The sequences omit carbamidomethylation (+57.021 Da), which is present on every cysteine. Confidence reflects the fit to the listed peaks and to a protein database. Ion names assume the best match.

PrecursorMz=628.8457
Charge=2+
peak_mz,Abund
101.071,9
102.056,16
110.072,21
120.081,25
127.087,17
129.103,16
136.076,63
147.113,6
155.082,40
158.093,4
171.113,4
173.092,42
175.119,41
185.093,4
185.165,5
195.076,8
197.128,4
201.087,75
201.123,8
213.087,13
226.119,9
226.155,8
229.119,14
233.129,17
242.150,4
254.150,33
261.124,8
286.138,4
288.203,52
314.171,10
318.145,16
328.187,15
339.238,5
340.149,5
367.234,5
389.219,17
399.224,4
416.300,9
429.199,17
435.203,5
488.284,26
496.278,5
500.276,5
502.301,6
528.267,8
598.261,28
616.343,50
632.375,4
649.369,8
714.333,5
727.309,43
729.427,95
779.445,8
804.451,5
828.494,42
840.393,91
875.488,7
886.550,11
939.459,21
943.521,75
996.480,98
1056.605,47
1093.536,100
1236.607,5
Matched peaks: Imm-Q 101.07, Imm-E 102.06, y1-NH3 158.09, a2 173.09, y1 175.12, b2 201.09, y2 288.20, b3 314.17, int LDV 328.19, b4 429.20, y4 488.28, a5 500.28, b5 528.27, y5 616.34, y6 729.43, y7 828.49, y8 943.52, y9 1056.61
Top hit: AELDVLQAEIR
Chance of being right: 99%
Next best: -
Modifications: none; Precursor error: -0.3 ppm; Bond coverage: 8 of 10; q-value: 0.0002; Protein match: Serine--tRNA ligase (serS, A0A7H8UIK7); Position in protein: 87-97; Species: Enterobacter cloacae

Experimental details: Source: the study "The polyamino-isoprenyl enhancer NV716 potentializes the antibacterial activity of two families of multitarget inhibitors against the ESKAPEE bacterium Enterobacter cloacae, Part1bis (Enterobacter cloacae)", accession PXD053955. The material is from Enterobacter cloacae. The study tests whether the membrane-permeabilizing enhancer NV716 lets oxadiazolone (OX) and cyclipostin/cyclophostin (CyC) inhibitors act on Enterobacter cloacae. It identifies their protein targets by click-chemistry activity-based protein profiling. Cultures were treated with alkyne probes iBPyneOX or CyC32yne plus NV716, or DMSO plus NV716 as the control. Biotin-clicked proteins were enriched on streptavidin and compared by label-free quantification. Sample conditions: strain: ATCC 23355; material: cell lysate; extract: streptavidin enrichment of click-labelled proteins. Protein cleavage by trypsin. Data acquired on Q Exactive Plus. The software merged each recognised isotope cluster into one peak at charge 1.